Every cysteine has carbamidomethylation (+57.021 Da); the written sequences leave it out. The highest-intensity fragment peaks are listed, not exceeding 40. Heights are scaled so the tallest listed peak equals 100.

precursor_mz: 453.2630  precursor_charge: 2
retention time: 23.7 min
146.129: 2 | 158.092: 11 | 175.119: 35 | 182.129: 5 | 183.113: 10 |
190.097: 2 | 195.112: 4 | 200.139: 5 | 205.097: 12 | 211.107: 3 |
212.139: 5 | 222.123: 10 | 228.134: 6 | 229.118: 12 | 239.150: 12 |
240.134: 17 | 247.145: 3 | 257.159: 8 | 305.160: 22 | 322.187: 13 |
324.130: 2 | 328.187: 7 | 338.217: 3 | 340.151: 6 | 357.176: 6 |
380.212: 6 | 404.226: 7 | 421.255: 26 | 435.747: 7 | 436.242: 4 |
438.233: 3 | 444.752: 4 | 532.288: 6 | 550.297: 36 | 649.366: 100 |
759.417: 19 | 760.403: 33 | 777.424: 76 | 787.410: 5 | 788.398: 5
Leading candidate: KQVEVFR
P(correct): 99%
Mods: none
Chemical formula: C41H68N12O11
Matched intensity: 85%
From protein: Proteasome activator complex subunit 2 (PSME2, Q9UL46)
Location: 15-21
Precursor neutral mass: 904.511 Da
Peak annotations:
* 649.366 = y(5)+
* 777.424 = y(6)+
* 550.297 = y(4)+
* 175.119 = y(1)+
* 760.403 = y(6)-NH3+
* 421.255 = y(3)+
* 305.160 = y(2)-NH3+
* 759.417 = y(6)-H2O+
* 240.134 = b(2)-NH3+
* 322.187 = y(2)+
* 239.150 = b(2)-H2O+
* 229.118 = internal VE
* 158.092 = y(1)-NH3+
* 257.159 = b(2)+
* 404.226 = y(3)-NH3+
* 328.187 = internal VEV
* 532.288 = y(4)-H2O+
* 228.134 = internal QV
* 380.212 = y(6)-H2O++
* 357.176 = internal QVE
* 200.139 = internal QV-CO
* 444.752 = precursor-NH3++
* 211.107 = internal VE-H2O
* 338.217 = b(3)-H2O+
* 247.145 = internal VF

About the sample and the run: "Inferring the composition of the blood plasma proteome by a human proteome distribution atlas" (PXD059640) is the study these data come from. The material is from Homo sapiens. The protein sample was treated with trypsin for digestion. The fragmentation method was HCD, and the measurements were made on Q Exactive.